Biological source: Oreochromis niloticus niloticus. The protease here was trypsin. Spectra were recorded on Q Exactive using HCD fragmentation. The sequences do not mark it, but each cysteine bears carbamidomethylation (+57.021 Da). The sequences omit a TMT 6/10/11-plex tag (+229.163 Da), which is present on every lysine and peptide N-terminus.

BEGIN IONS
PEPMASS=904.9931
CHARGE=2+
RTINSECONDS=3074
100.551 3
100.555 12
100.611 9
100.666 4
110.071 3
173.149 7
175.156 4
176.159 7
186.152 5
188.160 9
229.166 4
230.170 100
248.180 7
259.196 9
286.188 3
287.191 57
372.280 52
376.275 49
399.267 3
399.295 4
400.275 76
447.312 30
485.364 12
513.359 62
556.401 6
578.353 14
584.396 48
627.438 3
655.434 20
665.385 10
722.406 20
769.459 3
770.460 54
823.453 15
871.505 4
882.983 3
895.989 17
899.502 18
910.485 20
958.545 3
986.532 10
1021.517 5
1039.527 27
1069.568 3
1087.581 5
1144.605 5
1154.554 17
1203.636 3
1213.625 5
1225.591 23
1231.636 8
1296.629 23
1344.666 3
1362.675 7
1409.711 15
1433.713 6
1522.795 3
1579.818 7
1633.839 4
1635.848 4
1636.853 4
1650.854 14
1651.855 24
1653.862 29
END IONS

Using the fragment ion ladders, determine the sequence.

The precursor, m/z 904.9931 with charge state 2+, has neutral mass 1807.972 Da.

y ions, from the C-terminus, starting at water plus a proton (19.018):
y1 376.275: +357.257 = K(+229.16)
y2 447.312: +71.037 = A
y3 578.353: +131.041 = M
y4 665.385: +87.032 = S
y5 722.406: +57.021 = G
y6 823.453: +101.047 = T
y7 910.485: +87.032 = S
y8 1039.527: +129.042 = E
y9 1154.554: +115.027 = D
y10 1225.591: +71.037 = A
y11 1296.629: +71.038 = A
y12 1409.711: +113.082 = L/I
y13 1522.795: +113.084 = L/I
Last y ion to MH+: 286.18 = G with the terminal +229.16

b ladder from the N-terminus, baseline proton = 1.007:
b1 287.191: +286.184 = G with the terminal +229.16
b2 400.275: +113.084 = L/I
b3 513.359: +113.084 = L/I
b4 584.396: +71.037 = A
b5 655.434: +71.038 = A
b6 770.460: +115.026 = D
b7 899.502: +129.042 = E
b8 986.532: +87.030 = S
b9 1087.581: +101.049 = T
b10 1144.605: +57.024 = G
b11 1231.636: +87.031 = S
b12 1362.675: +131.039 = M
b13 1433.713: +71.038 = A
Last b ion to MH+ minus water: 357.26 = K(+229.16)

Calculated mass 1807.976 Da; matched peptide GILAADESTGSMAK. The ladders do not distinguish L from I.

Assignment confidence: 99%
Peak annotations: y1+ (376.275); y2+ (447.312); y3+ (578.353); y4+ (665.385); y5+ (722.406); y6+ (823.453); y7+ (910.485); y8+ (1039.527); y9+ (1154.554); y10+ (1225.591); y11+ (1296.629); y12+ (1409.711); y13+ (1522.795); b1+ (287.191); b2+ (400.275); b3+ (513.359); b4+ (584.396); b5+ (655.434); b6+ (770.460); b7+ (899.502); b8+ (986.532); b9+ (1087.581); b10+ (1144.605); b11+ (1231.636); b12+ (1362.675); b13+ (1433.713); y8-H2O+ (1021.517); b9-H2O+ (1069.568); b11-H2O+ (1213.625); b12-H2O+ (1344.666); a1+ (259.196); a2+ (372.280); a3+ (485.364); a4+ (556.401); a5+ (627.438); a7+ (871.505); a8+ (958.545); a11+ (1203.636); parent-H2O++ (895.989); tag ion (230.170)